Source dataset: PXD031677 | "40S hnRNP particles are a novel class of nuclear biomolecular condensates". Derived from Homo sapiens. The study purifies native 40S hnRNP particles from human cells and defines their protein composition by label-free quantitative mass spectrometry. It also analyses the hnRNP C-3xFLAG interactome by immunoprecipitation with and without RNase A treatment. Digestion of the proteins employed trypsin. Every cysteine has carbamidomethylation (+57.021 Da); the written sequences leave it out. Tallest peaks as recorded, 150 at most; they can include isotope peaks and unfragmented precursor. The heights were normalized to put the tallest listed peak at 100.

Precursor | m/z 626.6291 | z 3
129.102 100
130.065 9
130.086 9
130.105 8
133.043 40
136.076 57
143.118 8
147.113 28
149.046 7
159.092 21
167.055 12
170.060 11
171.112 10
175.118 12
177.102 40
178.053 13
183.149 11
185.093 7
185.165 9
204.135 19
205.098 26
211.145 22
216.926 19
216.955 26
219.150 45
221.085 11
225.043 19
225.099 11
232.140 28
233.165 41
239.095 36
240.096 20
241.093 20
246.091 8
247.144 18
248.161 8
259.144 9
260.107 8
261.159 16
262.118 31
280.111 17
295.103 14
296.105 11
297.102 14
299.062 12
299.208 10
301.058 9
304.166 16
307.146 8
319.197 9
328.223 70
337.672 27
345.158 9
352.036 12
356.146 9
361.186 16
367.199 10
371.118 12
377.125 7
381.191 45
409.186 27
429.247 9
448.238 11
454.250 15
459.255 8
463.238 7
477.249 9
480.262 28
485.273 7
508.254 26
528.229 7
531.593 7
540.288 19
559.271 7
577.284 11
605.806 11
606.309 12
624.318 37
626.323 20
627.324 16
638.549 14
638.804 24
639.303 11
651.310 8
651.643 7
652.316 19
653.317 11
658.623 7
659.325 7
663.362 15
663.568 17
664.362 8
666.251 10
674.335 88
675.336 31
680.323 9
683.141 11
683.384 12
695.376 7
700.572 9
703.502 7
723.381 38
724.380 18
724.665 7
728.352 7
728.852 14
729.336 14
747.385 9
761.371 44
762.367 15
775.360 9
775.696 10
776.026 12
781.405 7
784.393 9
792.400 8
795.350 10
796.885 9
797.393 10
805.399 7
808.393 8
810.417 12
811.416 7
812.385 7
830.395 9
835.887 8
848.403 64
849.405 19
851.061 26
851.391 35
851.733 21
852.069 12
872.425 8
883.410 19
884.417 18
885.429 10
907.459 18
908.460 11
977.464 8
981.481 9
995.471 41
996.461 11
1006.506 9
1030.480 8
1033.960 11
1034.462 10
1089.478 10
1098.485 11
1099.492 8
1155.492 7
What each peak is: 147.113 [y1 +K] | 248.161 [y2 +T] | 319.197 [y3 +A] | 448.238 [y4 +E] | 577.284 [y5 +E] | 674.335 [y6 +P] | 337.672 [y6^2] | 761.371 [y7 +S] | 381.191 [y7^2] | 848.403 [y8 +S] | 995.471 [y9 +F] | 1155.492 [y10 +C] | 477.249 [b5] | 624.318 [b6 +F] | 723.381 [b7 +V] | 883.410 [b8 +C] | 1030.480 [b9 +F] | 559.271 [b10^2 +S] | 651.310 [b12^2 +SP] | 129.102 [y1-H2O] | 130.086 [y1-NH3] | 830.395 [y8-H2O] | 977.464 [y9-H2O] | 606.309 [b6-H2O] | 262.118 [internal GFG] | 304.166 [internal GFV] | 356.146 [internal PEE] | 409.186 [internal GFGF] | 528.229 [internal PEEAT] | 133.043 [imm C(cam)] | 130.105 [y1-H2O isotope] | 675.336 [y6 isotope] | 724.380 [b7 isotope] | 762.367 [y7 isotope] | 849.405 [y8 isotope] | 884.417 [b8 isotope]
Sequence: SKGFGFVCFSSPEEATK, confident
Mods: only the fixed ones
Chemical formula: C84H124N20O27S
Theoretical neutral mass: 1876.8666 Da
Precursor error: -0.6 ppm
Measured neutral mass: 1876.865 Da